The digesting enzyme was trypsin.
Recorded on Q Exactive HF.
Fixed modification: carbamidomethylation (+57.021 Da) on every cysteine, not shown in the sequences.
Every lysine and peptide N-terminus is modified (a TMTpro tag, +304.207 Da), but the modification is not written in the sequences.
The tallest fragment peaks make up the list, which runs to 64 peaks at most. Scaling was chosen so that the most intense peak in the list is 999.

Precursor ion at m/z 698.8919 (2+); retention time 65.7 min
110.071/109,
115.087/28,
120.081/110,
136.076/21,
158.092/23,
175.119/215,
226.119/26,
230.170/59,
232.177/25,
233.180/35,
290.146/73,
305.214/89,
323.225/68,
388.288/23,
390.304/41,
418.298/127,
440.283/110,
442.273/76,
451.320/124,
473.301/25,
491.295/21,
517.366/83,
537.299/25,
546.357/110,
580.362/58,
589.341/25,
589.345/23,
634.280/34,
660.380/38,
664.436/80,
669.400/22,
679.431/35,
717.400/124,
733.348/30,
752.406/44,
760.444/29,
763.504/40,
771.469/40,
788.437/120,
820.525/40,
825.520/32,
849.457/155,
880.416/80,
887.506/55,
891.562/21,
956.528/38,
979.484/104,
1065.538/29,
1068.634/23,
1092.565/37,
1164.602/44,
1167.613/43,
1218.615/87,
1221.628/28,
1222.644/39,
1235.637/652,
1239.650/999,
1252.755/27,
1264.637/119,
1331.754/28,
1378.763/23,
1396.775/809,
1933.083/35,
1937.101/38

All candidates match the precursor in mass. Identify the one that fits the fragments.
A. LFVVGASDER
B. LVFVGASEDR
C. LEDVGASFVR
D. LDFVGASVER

Candidate B, LVFVGASEDR.

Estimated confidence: 99%
Labelled peaks: 1396.775 precursor, 175.119 y(1), 418.298 b(1), 120.081 immonium F, 979.484 y(9), 305.214 cleaved tag, 517.366 b(2), 664.436 b(3), 880.416 y(8), 290.146 y(2), 390.304 a(1), 763.504 b(4), 820.525 b(5), 634.280 y(6), 733.348 y(7), 158.092 y(1)-NH3, 891.562 b(6)